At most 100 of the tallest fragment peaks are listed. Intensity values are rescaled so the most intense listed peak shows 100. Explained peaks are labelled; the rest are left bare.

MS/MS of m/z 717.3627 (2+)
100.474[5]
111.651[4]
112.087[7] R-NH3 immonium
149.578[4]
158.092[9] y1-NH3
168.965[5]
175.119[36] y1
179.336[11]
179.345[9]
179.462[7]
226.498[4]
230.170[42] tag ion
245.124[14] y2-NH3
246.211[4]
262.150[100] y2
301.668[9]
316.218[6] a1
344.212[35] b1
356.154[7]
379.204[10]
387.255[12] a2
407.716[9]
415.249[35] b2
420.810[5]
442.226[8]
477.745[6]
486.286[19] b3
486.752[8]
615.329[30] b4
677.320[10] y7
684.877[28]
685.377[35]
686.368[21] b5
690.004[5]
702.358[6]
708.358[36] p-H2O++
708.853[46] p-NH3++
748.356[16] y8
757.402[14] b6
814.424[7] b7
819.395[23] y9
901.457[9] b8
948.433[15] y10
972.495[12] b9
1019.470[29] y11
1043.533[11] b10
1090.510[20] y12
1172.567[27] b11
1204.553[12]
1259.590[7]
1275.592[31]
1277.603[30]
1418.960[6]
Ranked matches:
#1 [TMT6plex]-NAAEAAGSAAESR, probability 0.99
Mods: a TMT 6/10/11-plex tag on the N-terminus
Formula: C54[13C]4H97N18[15N]O23
Intensity explained: 70%
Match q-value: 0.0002
Order not shown by the fragments: none

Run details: Taxonomy: Oceanidesulfovibrio marinus. Conditions of this sample: run type: fraction series; strain: CS1; material: cells. The proteins had been digested by trypsin. Fragmentation was carried out by HCD, with Q Exactive Plus as the instrument.